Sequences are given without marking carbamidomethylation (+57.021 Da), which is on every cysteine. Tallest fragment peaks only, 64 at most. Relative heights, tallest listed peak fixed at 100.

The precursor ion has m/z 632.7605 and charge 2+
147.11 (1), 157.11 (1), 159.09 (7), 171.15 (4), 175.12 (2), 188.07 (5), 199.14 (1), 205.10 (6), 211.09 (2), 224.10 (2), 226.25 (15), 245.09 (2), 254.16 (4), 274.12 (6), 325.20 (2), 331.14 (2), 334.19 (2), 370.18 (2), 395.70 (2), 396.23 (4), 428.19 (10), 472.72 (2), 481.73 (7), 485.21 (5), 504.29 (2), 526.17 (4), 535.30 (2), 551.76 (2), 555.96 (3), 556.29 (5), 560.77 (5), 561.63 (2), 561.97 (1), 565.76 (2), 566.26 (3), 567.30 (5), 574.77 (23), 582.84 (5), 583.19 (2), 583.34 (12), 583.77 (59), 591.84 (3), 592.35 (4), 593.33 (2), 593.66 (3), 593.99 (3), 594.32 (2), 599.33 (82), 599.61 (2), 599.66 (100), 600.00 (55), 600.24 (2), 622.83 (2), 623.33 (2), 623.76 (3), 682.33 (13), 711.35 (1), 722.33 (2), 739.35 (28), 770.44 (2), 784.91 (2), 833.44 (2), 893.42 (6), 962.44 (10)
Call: RPAAGNDGPGS(+79.97)W, probability 0.99
Modified residues: phosphorylation on S11 | Theoretical neutral mass: 1263.5034 Da | Bond coverage: 8 of 11 | Source protein: SWI/SNF complex component SNF12 homolog (At5g14170, Q9FMT4) | Protein positions: 523-534 | Order not shown by the fragments: R1-P2, G5-N6, P9-G10
Peak assignments:
ion	m/z
imm W	159.09
y1	205.10
b2	254.16
y2-H3PO4	274.12
b3	325.20
y3-H3PO4	331.14
b8 2+	370.18
b4	396.23
y4-H3PO4	428.19
b11-H3PO4 2+	481.73
y5-H3PO4	485.21
y4	526.17
b6	567.30
y5	583.19
parent-H3PO4 2+	583.77
y6-H3PO4	600.24
parent-H2O 2+	623.76
b7	682.33
a8	711.35
b8-NH3	722.33
b8	739.35
b10	893.42
b11-H3PO4	962.44

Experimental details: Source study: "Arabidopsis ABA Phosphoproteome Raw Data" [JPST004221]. Sampled organism(s): Arabidopsis thaliana. Sample details: strain: Col-0; genotype: wild type; material: root; treatment: abscisic acid (ABA); dose: 50 µM; time: 0 min; extract: phosphopeptide enrichment (HAMMOC). enzyme=trypsin. Precursors were fragmented using HCD; instrument: Q Exactive.